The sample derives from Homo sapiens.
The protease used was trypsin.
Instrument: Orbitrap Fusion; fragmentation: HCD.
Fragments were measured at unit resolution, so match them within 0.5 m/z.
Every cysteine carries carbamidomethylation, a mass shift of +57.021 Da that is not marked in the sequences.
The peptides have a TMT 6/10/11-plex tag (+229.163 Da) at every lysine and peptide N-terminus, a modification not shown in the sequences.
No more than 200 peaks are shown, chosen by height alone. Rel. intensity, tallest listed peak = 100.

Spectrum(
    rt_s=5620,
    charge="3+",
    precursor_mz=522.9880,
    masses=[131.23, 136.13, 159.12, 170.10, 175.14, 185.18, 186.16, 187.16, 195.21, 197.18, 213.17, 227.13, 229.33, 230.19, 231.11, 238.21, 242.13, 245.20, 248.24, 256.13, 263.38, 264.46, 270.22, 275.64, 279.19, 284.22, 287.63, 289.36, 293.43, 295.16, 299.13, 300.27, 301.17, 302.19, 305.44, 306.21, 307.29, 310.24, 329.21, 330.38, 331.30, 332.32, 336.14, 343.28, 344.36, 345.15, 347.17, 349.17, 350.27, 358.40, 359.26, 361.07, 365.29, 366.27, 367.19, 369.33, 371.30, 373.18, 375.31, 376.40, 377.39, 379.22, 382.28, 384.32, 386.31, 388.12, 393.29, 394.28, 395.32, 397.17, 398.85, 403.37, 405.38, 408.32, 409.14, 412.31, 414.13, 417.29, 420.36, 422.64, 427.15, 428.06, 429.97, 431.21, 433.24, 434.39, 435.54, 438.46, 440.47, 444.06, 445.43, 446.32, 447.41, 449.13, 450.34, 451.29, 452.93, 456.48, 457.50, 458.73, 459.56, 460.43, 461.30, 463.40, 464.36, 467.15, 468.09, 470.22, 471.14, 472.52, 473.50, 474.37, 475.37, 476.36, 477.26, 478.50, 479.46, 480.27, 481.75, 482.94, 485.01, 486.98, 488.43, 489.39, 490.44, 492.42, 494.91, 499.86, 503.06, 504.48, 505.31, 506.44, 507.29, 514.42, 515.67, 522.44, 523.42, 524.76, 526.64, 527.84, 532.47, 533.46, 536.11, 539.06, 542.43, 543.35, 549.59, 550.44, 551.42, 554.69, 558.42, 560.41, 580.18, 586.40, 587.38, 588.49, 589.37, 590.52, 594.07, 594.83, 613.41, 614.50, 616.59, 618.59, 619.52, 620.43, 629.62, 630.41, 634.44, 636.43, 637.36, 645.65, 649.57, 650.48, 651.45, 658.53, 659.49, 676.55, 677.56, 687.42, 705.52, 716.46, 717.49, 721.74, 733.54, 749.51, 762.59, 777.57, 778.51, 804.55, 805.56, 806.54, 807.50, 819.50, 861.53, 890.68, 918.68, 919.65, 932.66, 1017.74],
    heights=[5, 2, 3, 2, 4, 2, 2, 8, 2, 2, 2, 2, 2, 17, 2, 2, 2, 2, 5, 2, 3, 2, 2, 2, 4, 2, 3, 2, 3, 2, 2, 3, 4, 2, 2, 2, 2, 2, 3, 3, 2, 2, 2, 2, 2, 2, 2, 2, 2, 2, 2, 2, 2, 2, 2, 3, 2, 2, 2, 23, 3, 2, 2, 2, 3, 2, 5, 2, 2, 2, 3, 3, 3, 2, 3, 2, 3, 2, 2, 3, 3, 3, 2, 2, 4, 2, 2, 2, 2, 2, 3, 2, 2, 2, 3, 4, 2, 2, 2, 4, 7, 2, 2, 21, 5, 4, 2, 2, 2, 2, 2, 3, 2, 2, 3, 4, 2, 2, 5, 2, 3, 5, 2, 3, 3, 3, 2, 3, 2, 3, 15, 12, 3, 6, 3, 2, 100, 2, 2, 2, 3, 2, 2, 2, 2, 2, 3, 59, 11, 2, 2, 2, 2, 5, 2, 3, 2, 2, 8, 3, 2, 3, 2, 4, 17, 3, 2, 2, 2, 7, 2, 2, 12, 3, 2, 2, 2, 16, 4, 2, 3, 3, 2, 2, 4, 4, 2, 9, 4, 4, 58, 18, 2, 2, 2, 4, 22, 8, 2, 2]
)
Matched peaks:
mz,ion
376.40,y1 +K
463.40,y2 +S
550.44,y3 +S
649.57,y4 +V
762.59,y5 +L
393.29,b1 +Y
619.52,b3 +LI
676.55,b4 +G
805.56,b5 +E
918.68,b6 +L
1017.74,b7 +V
377.39,y1 iso1
394.28,b1 iso1
464.36,y2 iso1
551.42,y3 iso1
620.43,b3 iso1
650.48,y4 iso1
677.56,b4 iso1
806.54,b5 iso1
919.65,b6 iso1
Possible peptides:
- YLIGELVSSK: 0.99
Elemental formula: C67[13C]8H125N13[15N]2O20
Calculated monoisotopic mass: 1565.9434 Da
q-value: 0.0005
Precursor neutral mass: 1565.942 Da